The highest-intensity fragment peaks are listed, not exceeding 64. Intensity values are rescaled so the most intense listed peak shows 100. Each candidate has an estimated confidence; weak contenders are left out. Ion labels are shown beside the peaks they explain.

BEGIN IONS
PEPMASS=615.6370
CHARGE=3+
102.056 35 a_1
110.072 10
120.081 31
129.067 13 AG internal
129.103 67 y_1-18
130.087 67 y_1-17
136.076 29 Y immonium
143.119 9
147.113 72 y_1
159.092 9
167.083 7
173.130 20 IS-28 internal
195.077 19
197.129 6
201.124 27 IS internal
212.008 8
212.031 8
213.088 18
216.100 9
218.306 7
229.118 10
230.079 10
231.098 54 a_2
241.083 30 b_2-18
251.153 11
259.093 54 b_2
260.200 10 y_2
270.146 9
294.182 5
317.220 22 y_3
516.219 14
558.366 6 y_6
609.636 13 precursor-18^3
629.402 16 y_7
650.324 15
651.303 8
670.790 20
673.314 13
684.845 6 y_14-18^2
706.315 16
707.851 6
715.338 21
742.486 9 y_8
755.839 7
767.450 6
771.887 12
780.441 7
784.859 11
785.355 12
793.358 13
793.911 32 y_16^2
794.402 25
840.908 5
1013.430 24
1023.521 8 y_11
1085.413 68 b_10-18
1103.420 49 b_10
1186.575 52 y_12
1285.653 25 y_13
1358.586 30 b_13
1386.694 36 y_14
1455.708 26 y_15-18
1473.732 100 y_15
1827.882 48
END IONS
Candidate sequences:
#1 EEISTVYAGDIAAAVGLK with a calcium ion in place of two protons (+37.947 Da); the site is not settled (confidence 90%)
Protein's organism: Bacillus subtilis

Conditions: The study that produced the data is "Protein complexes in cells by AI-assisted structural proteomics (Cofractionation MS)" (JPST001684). In terms of species, the sample is from Bacillus subtilis subsp. subtilis str. 168. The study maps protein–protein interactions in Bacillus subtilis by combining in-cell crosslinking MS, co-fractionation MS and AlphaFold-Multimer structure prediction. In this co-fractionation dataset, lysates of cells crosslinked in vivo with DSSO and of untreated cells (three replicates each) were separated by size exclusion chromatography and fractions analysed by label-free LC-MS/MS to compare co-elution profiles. The sample: strain: 168. For digestion, trypsin was used. Data were collected on Q Exactive.